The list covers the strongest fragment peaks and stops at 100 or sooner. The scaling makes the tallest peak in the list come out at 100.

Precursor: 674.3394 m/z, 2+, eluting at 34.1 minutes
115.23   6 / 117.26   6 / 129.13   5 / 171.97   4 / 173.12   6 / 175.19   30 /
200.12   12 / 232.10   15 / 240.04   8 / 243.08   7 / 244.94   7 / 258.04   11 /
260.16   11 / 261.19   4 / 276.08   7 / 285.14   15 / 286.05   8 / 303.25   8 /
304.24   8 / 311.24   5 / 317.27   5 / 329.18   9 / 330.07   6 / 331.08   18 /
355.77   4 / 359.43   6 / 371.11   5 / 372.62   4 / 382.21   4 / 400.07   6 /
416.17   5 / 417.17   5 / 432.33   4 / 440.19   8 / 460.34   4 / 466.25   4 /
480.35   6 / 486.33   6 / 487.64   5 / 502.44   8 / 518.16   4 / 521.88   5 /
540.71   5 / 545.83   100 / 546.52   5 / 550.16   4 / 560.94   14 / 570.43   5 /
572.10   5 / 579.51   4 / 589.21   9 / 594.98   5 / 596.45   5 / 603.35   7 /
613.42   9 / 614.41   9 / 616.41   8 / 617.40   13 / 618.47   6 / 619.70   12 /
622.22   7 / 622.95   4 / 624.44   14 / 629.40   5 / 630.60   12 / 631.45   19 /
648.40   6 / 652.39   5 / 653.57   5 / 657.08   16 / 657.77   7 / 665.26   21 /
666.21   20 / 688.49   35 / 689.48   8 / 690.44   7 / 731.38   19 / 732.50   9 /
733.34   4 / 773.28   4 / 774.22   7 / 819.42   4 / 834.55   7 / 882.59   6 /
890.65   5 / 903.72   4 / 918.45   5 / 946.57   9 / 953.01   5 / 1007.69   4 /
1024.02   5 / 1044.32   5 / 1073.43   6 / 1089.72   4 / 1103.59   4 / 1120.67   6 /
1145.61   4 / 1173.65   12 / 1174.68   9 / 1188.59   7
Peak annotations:
| m/z | ion |
|---|---|
| 115.23 | a2 |
| 175.19 | y1 |
| 240.04 | b3-H2O |
| 258.04 | b3 |
| 304.24 | y2 |
| 311.24 | b4-H2O |
| 329.18 | b4 |
| 432.33 | a5 |
| 460.34 | b5 |
| 545.83 | y9 2+ |
| 616.41 | b6 |
| 617.40 | y5 |
| 618.47 | y5 13C |
| 665.26 | parent-H2O 2+ |
| 731.38 | b7 |
| 1145.61 | a11 |
| 1173.65 | b11 |
| 1174.68 | b11 13C |
| 1188.59 | y10-NH3 |
Proposed sequence: AADAMRDVTLER (prob. 99%)
Modified residues: none | Calculated monoisotopic mass: 1346.6612 Da | Explained intensity: 32% | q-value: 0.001 | Source protein: Ribonuclease PH (rph, A9VZR7) | Protein's organism: Methylorubrum extorquens | Stretches of unproven order: A1-D3, V8-L10

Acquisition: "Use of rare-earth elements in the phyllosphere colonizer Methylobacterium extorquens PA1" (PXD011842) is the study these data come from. The sample analysed here came from Methylorubrum extorquens PA1. Recorded for this sample: strain: PA1; material: bacterial cells. Cleavage enzyme: trypsin. The mass spectrometer used was Orbitrap Fusion, with HCD as the fragmentation method. Fragment tolerance: 0.5 m/z.